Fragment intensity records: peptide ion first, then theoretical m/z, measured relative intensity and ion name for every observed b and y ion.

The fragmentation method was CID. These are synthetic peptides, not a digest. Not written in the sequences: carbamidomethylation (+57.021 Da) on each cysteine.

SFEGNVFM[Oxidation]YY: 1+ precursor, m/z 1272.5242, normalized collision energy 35
364.150	1 b3
421.172	1 b4
492.180	7 y3
535.215	2 b5
634.283	19 b6
639.248	27 y4
738.317	6 y5
781.352	14 b7
852.360	4 y6
909.381	17 y7
928.387	39 b8
1038.424	27 y8
1091.450	100 b9
1185.492	1 y9

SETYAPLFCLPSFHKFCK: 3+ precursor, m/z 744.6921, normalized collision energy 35
217.082	2 b2
291.657	1 y4++
307.143	1 y2
318.130	6 b3
360.187	1 y5++
454.212	1 y3
477.237	1 y7++
481.193	2 b4
525.763	4 y8++
552.230	7 b5
582.305	1 y9++
582.307	1 y4
649.283	2 b6
662.320	5 y10++
719.366	5 y5
735.855	39 y11++
762.367	3 b7
792.397	3 y12++
840.923	100 y13++
866.434	3 y6
876.442	46 y14++
909.435	2 b8
953.466	1 y7
957.973	46 y15++
963.466	2 b16++
1008.497	84 y16++
1050.519	1 y8
1069.466	1 b9
1073.018	1 y17++
1163.603	1 y9
1182.550	1 b10
1279.603	1 b11
1323.634	1 y10
1366.635	1 b12
1470.702	1 y11
1513.703	1 b13

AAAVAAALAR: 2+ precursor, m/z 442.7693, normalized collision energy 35
143.081	7 b2
175.119	7 y1
214.119	18 b3
246.156	39 y2
251.161	1 y5++
313.187	51 b4
336.214	1 y7++
359.240	27 y3
371.732	15 y8++
384.224	44 b5
407.251	1 y9++
430.277	38 y4
455.261	24 b6
501.314	52 y5
526.298	25 b7
572.352	100 y6
639.382	35 b8
671.420	21 y7
710.420	11 b9
742.457	25 y8
813.494	1 y9

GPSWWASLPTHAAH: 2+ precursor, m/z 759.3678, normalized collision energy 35
227.114	1 y2
242.114	1 b3
298.151	3 y3
417.217	1 y8++
428.193	4 b4
435.210	4 y4
452.735	1 y9++
536.258	4 y5
610.796	3 b11++
614.272	9 b5
633.310	100 y6
638.815	21 y11++
646.315	1 b12++
682.331	12 y12++
685.309	13 b6
746.394	19 y7
772.341	2 b7
833.426	50 y8
885.425	22 b8
904.464	62 y9
982.478	2 b9
1083.526	1 b10
1090.543	43 y10
1220.585	5 b11
1276.622	3 y11
1291.622	4 b12
1362.659	30 b13
1363.654	17 y12

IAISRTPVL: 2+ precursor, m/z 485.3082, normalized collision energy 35
185.128	40 b2
231.170	1 y2
271.176	1 b5++
298.213	11 b3
321.700	1 b6++
328.223	15 y3
370.227	5 b7++
385.245	5 b4
393.248	88 y7++
419.761	58 b8++
428.766	22 y8++
429.271	22 y4
541.346	9 b5
585.372	12 y5
642.393	19 b6
672.404	72 y6
739.446	1 b7
785.488	100 y7
838.515	16 b8
856.525	14 y8

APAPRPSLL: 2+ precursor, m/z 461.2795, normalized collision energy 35
132.102	2 y1
169.097	22 b2
240.134	21 b3
245.186	3 y2
247.148	1 b5++
293.190	1 y5++
295.674	1 b6++
332.218	1 y3
337.187	1 b4
339.190	1 b7++
341.716	4 y6++
377.235	16 y7++
395.732	28 b8++
425.761	100 y8++
429.271	18 y4
493.288	11 b5
585.372	2 y5
590.341	1 b6
677.373	4 b7
682.425	76 y6
753.462	44 y7
790.457	22 b8
850.515	2 y8